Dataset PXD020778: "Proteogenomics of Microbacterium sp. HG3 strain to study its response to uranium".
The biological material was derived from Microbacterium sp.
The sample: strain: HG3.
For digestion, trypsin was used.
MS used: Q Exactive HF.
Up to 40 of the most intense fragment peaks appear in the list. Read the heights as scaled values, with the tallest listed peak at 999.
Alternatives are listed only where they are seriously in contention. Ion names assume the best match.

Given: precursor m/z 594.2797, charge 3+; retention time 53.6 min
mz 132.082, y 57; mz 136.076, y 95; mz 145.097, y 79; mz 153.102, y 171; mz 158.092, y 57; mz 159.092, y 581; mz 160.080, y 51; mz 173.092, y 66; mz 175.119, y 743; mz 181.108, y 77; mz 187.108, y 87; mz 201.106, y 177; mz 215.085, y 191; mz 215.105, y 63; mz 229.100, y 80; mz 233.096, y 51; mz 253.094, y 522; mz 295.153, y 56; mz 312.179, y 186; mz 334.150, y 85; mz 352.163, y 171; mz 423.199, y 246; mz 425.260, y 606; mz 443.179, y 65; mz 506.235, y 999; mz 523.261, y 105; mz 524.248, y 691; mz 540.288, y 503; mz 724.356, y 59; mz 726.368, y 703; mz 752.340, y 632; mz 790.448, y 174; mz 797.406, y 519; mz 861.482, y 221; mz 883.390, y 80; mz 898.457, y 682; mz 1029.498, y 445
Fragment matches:
m/z 145.097: int. AT-CO
m/z 158.092: y1-NH3
m/z 159.092: imm W
m/z 173.092: int. AT
m/z 175.119: y1
m/z 187.108: int. DV-CO
m/z 201.106: int. PM-CO
m/z 215.085: int. MT-H2O
m/z 215.105: int. DV
m/z 229.100: int. PM
m/z 233.096: int. MT
m/z 253.094: b2
m/z 295.153: y2-NH3
m/z 312.179: y2
m/z 334.150: b3-H2O
m/z 352.163: b3
m/z 423.199: b4
m/z 425.260: y3
m/z 506.235: b5-H2O
m/z 523.261: y4-NH3
m/z 524.248: b5
m/z 540.288: y4
m/z 726.368: y5
m/z 752.340: b7
m/z 797.406: y6
m/z 883.390: b8
m/z 898.457: y7
m/z 1029.498: y8
Leading candidate: HDVATPMMTAWDLHR (confidence 99%)
Modifications: none | Elemental formula: C77H117N23O22S2 | Theoretical neutral mass: 1779.8185 Da | Mass error: -0.7 ppm | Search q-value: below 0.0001 | Measured neutral mass: 1779.817 Da | Order not fixed by the main ion series: H1-D2, P6-M7